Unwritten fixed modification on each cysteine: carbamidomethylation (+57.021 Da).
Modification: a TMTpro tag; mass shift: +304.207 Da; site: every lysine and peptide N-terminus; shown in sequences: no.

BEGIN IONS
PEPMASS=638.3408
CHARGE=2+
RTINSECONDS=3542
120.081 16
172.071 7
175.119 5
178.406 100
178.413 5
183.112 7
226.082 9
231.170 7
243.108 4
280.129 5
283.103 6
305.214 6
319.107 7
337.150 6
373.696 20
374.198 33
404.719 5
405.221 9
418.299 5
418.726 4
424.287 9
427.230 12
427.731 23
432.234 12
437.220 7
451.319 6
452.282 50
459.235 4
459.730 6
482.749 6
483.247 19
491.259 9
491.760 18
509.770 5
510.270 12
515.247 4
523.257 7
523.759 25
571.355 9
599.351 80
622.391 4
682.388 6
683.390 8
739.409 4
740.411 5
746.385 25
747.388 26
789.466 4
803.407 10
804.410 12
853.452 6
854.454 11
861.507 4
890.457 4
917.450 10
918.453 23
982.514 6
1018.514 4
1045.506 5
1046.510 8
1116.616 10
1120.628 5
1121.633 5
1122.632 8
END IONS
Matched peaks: 231.170 is y2 +VL | 452.282 is b1 +F | 599.351 is b2 +F | 746.385 is b3 +M(+15.99) | 803.407 is b4 +G | 917.450 is b5 +N | 1045.506 is b6 +Q | 682.388 is b3-CH4SO | 739.409 is b4-CH4SO | 853.452 is b5-CH4SO | 424.287 is a1 | 571.355 is a2 | 319.107 is int. M(+15.99)GN | 120.081 is Imm-F | 305.214 is intact tag
Call: FFM(+15.99)GNQVL - firm
Modifications: oxidation on M3; Bonds covered: 6 of 7; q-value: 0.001; Source protein: X-ray repair cross-complementing protein 5 (XRCC5, P13010); Residues: 355-362; Taxon: Homo sapiens; Measured neutral mass: 1274.667 Da; Stretches of unproven order: V7-L8

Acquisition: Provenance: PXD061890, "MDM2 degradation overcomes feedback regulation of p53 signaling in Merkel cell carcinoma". Sampled organism(s): Homo sapiens. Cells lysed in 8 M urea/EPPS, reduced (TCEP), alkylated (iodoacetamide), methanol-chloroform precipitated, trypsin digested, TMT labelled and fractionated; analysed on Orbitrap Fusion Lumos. The proteins underwent trypsin digestion. Fragmentation by HCD; spectra measured on Orbitrap Fusion Lumos.